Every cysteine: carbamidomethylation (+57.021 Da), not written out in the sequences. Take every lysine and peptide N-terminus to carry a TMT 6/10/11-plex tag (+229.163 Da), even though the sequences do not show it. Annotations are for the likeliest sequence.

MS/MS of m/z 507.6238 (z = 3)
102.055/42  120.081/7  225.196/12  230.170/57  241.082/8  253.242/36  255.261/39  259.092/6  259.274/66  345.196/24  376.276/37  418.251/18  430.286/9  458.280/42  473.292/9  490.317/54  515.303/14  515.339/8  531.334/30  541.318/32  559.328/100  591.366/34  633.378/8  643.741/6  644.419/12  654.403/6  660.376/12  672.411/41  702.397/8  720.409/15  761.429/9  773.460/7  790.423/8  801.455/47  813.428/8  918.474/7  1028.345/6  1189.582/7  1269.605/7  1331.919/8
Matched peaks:
- Imm-E, 102.055
- whole tag, 230.170
- internal EE-18, 241.082
- internal EE, 259.092
- b1, 345.196
- y1, 376.276
- a2, 430.286
- b2, 458.280
- y2-17, 473.292
- y2, 490.317
- a3, 531.334
- b3-18, 541.318
- b3, 559.328
- y3, 591.366
- a4, 644.419
- b4-18, 654.403
- b4, 672.411
- y4-18, 702.397
- y4, 720.409
- a5, 773.460
- b5, 801.455
Rank 1: DLTIEETNK
Estimated confidence: 0.99
Modifications: only the fixed ones
Formula: C60[13C]8H115N13[15N]2O23
Monoisotopic mass: 1519.8499 Da
Error: -0.2 ppm
Cleavages seen: 8 of 8
Measured neutral mass: 1519.850 Da
Order not fixed by the main ion series: none

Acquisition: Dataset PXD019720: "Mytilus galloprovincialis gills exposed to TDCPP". The sample originates from Mytilus galloprovincialis. Sample details: run type: fraction series; material: gills; mixed conditions: control, solvent control (acetone) and TDCPP 10 µg/L at 7 and 28 days; extract: high pH reversed-phase peptide fraction; fraction: fraction 3. Proteins were cut into peptides with trypsin. MS/MS acquired on LTQ Orbitrap Elite.